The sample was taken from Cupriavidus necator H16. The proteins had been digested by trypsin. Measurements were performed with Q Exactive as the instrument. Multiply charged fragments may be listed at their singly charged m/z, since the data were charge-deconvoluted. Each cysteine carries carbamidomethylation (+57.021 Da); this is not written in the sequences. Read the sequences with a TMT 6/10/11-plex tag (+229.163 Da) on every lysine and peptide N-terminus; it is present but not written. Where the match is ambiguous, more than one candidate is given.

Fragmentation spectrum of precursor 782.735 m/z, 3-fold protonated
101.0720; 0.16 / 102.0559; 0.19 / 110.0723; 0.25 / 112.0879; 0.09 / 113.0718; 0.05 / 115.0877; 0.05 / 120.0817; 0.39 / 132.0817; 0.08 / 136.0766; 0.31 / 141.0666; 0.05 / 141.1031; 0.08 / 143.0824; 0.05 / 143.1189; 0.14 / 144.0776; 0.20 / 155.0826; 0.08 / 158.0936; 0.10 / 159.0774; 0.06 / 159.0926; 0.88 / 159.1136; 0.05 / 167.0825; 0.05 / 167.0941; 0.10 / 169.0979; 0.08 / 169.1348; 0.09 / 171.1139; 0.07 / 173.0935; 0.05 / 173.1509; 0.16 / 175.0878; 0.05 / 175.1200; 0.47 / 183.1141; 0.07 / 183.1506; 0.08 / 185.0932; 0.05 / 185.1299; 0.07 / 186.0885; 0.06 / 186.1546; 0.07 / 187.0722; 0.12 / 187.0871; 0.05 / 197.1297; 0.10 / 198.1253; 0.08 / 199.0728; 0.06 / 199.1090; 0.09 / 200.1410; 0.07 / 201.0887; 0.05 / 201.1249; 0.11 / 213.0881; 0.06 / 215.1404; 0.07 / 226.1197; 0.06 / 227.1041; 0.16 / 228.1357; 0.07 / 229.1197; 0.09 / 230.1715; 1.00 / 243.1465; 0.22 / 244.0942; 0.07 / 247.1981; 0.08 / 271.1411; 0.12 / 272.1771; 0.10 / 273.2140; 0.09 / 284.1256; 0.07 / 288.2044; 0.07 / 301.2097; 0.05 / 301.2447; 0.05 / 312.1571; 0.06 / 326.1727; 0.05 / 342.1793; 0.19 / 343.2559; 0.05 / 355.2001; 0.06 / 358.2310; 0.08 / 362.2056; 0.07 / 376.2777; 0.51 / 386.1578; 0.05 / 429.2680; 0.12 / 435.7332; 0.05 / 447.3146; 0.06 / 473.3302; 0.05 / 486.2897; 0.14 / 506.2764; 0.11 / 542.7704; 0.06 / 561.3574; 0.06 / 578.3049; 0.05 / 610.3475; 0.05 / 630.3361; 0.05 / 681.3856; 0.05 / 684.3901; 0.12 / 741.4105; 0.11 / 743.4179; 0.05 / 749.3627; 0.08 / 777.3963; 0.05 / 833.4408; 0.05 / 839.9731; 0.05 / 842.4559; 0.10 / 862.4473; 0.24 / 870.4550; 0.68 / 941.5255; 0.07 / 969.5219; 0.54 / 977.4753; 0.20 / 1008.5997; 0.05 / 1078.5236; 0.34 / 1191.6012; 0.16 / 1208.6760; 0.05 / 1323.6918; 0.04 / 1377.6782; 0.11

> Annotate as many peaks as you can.
- y1, 175.1200
- y2, 288.2044
- y4, 506.2764
- y6, 749.3627
- y7, 862.4473
- y8, 977.4753
- y9, 1078.5236
- y10, 1191.6012
- y11, 1377.6782
- b1, 358.2310
- b2, 429.2680
- b3, 486.2897
- b5, 684.3901
- b6, 741.4105
- b7, 870.4550
- b8, 969.5219
- y1-NH3, 158.0936
- a7, 842.4559
- a8, 941.5255
- internal-AGP, 226.1197
- imm. Q, 101.0720
- imm. E, 102.0559
- imm. R-NH3, 112.0879
- imm. W, 159.0926
- intact tag, 230.1715

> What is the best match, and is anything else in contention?
QAGPTGEVWLTDINESMLR (prob. 99%)

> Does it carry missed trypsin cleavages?
Missed sites: 0.

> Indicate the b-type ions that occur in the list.
b1, b2, b3, b5, b6, b7 and b8.

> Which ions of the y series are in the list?
y1, y2, y4, y6, y7, y8, y9, y10 and y11.